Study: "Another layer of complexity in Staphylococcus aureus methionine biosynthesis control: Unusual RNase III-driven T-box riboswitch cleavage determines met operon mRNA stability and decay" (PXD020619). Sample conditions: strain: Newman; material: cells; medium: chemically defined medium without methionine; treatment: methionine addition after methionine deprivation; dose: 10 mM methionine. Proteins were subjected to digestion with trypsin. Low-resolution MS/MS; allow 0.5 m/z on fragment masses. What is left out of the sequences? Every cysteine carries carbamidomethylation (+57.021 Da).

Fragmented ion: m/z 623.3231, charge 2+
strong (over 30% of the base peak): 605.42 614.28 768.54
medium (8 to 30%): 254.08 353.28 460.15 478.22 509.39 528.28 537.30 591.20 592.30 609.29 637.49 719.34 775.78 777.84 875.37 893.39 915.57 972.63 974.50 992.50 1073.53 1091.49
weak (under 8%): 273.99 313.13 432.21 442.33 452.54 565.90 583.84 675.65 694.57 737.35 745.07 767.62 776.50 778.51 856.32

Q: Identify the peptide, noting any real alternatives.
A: DGTGFMQGVVVK(+8.01) (prob. 99%)

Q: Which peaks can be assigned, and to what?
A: {"y2": 254.08, "y3": 353.28, "y4": 452.54, "y5": 509.39, "y6": 637.49, "y7": 768.54, "y8": 915.57, "y9": 972.63, "y10²⁺": 537.30, "y11²⁺": 565.90, "b3": 273.99, "b5": 478.22, "b6": 609.29, "b7": 737.35, "b9": 893.39, "b10": 992.50, "b11": 1091.49, "y10-H2O²⁺": 528.28, "b4-H2O": 313.13, "b5-H2O": 460.15, "b6-H2O": 591.20, "b7-H2O": 719.34, "b9-H2O": 875.37, "b10-H2O": 974.50, "y10 or b11-H2O": 1073.53, "precursor-H2O²⁺": 614.28}

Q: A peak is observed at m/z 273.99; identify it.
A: m/z 273.99 is due to b3, that is, the first 3 residues (DGT), charge 1+.